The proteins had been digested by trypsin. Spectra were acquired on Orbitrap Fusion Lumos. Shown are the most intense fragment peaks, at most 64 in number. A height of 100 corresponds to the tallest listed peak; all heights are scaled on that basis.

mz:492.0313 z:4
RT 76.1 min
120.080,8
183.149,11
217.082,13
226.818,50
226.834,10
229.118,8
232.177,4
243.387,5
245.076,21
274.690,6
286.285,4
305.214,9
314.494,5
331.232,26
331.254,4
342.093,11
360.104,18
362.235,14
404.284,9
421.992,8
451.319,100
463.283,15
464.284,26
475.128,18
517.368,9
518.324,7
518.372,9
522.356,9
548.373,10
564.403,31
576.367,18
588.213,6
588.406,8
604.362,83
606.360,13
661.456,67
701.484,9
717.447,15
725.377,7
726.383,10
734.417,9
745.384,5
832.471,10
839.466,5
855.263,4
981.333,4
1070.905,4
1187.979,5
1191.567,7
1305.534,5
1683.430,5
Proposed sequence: [+304.2071]-GEIIDEDDLPIK[+304.2071]
How sure: very high, 99%
PTMs: a TMTpro tag on the N-terminus and a TMTpro tag on K12 | Chemical formula: C75[13C]14H147N15[15N]4O29 | Precursor neutral mass: 1964.096 Da | Order not shown by the fragments: E2-I3, E6-D8
Marked peaks: {"internal DE-CO": 217.082, "internal ID": 229.118, "internal DE": 245.076, "intact tag": 305.214, "y3(2+)": 331.232, "internal DED-H2O": 342.093, "internal DED": 360.104, "b1": 362.235, "y1": 451.319, "a2": 463.283, "internal DEDD": 475.128, "y2": 564.403, "a3": 576.367, "b3": 604.362, "y3": 661.456, "b4": 717.447, "b5": 832.471, "b8": 1191.567}